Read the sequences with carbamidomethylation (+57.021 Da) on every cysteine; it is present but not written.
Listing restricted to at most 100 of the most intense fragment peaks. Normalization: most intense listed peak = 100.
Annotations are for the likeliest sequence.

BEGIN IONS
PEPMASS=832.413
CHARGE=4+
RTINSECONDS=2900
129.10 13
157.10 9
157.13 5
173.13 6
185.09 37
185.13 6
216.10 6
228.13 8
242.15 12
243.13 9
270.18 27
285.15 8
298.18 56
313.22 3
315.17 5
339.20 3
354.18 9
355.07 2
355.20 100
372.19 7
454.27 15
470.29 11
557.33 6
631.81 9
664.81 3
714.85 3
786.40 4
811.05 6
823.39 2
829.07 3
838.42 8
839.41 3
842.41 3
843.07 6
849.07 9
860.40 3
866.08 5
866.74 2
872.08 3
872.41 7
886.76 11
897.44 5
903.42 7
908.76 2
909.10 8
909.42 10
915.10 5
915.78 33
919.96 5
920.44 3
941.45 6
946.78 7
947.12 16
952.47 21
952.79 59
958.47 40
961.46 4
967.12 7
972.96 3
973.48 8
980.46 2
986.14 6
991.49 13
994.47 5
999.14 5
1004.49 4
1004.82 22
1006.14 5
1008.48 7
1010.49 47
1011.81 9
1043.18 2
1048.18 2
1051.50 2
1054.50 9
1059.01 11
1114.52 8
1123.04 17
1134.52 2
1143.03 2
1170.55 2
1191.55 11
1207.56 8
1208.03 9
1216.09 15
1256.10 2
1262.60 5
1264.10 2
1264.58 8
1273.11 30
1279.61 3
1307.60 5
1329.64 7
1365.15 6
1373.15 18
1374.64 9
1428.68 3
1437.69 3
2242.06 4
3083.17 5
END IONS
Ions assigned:
ion	m/z
y7	838.42
y9	1054.50
y10	1191.55
y11^2+	664.81
y14^2+	842.41
y16^2+	972.96
y17^2+	1008.48
y18^2+	1059.01
y19^2+	1123.04
y20^2+	1216.09
y20^3+	811.05
y21^2+	1273.11
y21^3+	849.07
y22^2+	1329.64
y22^3+	886.76
y23^2+	1373.15
y23^3+	915.78
y24^3+	958.47
y25^3+	991.49
y26^3+	1010.49
y27^3+	1048.18
b2	185.09
b3	298.18
b4	355.20
b5	454.27
y2-18	243.13
y19-17^2+	1114.52
y20-17^2+	1207.56
y21-18^2+	1264.10
y21-17^2+	1264.58
y24-17^2+	1428.68
a2	157.10
a3	270.18
int. AL-28	157.13
int. AL	185.13
int. QS	216.10
int. VQ	228.13
int. ALG	242.15
int. GVQ	285.15
int. VQS	315.17
int. GVQS	372.19
Top hit: (ac)-AALGVQSINWQTAFNRQAHHTDKFSSQEL (very high)
Modified residues: acetylation on the N-terminus
Calculated mass: 3325.6228 Da
Species: Homo sapiens
Measured neutral mass: 3325.623 Da

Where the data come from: Species of origin: Homo sapiens. Acquired with HCD fragmentation.